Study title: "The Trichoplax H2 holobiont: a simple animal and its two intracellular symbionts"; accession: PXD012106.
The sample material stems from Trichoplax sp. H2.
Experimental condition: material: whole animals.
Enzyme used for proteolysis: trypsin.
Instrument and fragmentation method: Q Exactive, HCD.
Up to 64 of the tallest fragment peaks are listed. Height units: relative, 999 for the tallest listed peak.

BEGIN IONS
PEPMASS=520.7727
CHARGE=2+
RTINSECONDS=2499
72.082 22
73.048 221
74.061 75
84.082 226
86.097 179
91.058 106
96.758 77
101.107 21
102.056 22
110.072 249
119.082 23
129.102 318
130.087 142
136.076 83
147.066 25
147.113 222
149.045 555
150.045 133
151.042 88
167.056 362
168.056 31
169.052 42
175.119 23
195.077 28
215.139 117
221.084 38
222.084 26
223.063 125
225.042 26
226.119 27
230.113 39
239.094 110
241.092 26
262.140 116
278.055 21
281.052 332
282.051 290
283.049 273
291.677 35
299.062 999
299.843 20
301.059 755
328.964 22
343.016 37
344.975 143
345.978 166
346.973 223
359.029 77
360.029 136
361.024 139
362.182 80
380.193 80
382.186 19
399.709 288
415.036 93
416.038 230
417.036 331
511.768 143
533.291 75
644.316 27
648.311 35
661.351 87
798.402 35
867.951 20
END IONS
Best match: ELHQSALDK
Estimated probability: 99%
PTMs: none
Elemental formula: C44H73N13O16
Theoretical neutral mass: 1039.5298 Da
Precursor error: +1.0 ppm
Intensity explained: 26%
Bond coverage: 5 of 8
Precursor neutral mass: 1039.531 Da
Residues the ladder does not order: E1-L2, S5-L7
Annotated peaks:
84.082 Imm-K-NH3
86.097 Imm-L/I
101.107 Imm-K
102.056 a(1)
110.072 Imm-H
129.102 y(1)-H2O
130.087 y(1)-NH3
147.113 y(1)
215.139 a(2)
262.140 y(2)
362.182 b(3)-H2O
380.193 b(3)
399.709 y(7)(2+)
511.768 precursor-H2O(2+)
533.291 y(5)
648.311 b(6)-H2O
661.351 y(6)